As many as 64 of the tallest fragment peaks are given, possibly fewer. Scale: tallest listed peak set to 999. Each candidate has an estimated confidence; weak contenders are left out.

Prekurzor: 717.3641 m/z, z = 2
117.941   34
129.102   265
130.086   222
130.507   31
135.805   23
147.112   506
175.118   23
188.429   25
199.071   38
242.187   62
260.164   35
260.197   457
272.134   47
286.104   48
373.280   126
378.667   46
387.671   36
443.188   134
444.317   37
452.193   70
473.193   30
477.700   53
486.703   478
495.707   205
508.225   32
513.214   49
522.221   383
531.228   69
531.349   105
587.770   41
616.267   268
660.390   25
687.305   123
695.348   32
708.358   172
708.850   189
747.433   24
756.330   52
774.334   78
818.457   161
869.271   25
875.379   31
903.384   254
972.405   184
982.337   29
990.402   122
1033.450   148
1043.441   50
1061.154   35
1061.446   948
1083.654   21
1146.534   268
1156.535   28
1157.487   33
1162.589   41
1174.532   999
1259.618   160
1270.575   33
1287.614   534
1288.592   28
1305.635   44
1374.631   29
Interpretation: RDTAGDASESALLK, probability 99%
Mods: none; Theoretical neutral mass: 1432.7158 Da; Precursor mass error: -1.5 ppm; Matched intensity: 92%; Observed mass: 1432.714 Da; Order taken from the database: R1-D2, T3-D6
Fragment annotation: 1174.532: b12; 1061.446: b11; 1287.614: b13; 147.112: y1; 486.703: b10-18^2; 260.197: y2; 522.221: b11-18^2; 1146.534: a12; 616.267: b6; 129.102: y1-18; 903.384: b9; 130.086: y1-17; 495.707: b10^2; 708.850: prec-17^2; 972.405: b10-18; 708.358: prec-18^2; 818.457: y8; 1259.618: y13-18; 1033.450: a11; 443.188: b9-18^2; 373.280: y3; 687.305: b7; 990.402: b10; 531.349: y5; 774.334: b8; 452.193: b9^2; 531.228: b11^2; 242.187: y2-18; 756.330: b8-18; 1043.441: b11-18; 272.134: b2; 378.667: b8-18^2; 1162.589: y12; 587.770: b12^2; 444.317: y4; 387.671: b8^2; 1270.575: b13-17; 875.379: a9; 660.390: y6; 747.433: y7

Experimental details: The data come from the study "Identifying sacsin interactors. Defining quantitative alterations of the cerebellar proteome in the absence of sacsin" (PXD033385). The study's record names Homo sapiens and Mus musculus. Proteins were cut into peptides with trypsin. Which fragmentation method? HCD.